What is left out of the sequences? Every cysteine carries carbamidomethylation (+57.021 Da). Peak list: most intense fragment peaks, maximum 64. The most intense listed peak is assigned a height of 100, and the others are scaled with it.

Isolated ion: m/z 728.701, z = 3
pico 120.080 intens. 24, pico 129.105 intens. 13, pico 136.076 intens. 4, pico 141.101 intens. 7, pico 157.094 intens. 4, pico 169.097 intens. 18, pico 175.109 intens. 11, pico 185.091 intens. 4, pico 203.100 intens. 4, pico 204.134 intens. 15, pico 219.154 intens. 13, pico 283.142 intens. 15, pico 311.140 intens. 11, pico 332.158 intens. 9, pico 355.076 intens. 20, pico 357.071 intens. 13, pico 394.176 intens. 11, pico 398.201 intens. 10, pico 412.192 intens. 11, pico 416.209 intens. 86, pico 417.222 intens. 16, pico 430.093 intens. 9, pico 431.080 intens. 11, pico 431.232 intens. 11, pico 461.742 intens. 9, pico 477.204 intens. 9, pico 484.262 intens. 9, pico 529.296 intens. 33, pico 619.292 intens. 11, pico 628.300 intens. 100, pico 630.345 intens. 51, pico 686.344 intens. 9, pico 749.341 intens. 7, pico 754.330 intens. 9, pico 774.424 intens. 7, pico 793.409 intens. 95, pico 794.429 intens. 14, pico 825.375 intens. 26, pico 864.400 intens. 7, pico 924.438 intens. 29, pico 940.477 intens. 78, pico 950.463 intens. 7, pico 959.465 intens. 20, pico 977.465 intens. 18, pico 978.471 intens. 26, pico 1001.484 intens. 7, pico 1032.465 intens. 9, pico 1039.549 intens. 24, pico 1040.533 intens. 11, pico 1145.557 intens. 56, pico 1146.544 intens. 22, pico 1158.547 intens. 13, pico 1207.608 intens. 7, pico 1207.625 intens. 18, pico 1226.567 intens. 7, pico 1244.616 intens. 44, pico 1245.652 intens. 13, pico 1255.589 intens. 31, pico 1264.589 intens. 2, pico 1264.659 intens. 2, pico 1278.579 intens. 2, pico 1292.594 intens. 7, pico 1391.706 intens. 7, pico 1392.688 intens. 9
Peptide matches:
  LDKPYSEGSPAVFYTIPDGK (0.90)
Chemical formula: C101H150N22O32
Bond coverage: 8 of 19
Precursor neutral mass: 2183.081 Da
Assignments: F immonium (120.080) | Y immonium (136.076) | int PA-CO (141.101) | int PA (169.097) | int SP (185.091) | y2 (204.134) | int FY-CO (283.142) | int FY (311.140) | y4-H2O (398.201) | y4 (416.209) | y8-H2O++ (461.742) | y5 (529.296) | y6 (630.345) | b6-H2O (686.344) | y7 (793.409) | y8 (940.477) | b9-H2O (959.465) | b9 (977.465) | y9 (1039.549) | b11 (1145.557) | y11 (1207.625) | b12 (1244.616) | b13 (1391.706)
Looks chimeric with: TTPSFVAFTDSER [z=2] - y7 (825.375) | y8 (924.438) | y10 (1158.547) | y11 (1255.589)

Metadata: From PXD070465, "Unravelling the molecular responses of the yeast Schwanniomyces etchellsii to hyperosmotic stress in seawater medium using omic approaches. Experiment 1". Experimental condition: organism: Schwanniomyces etchellsii; strain: CECT 11406; material: yeast cells. Digestion of the proteins employed trypsin. Instrument: TripleTOF 6600+.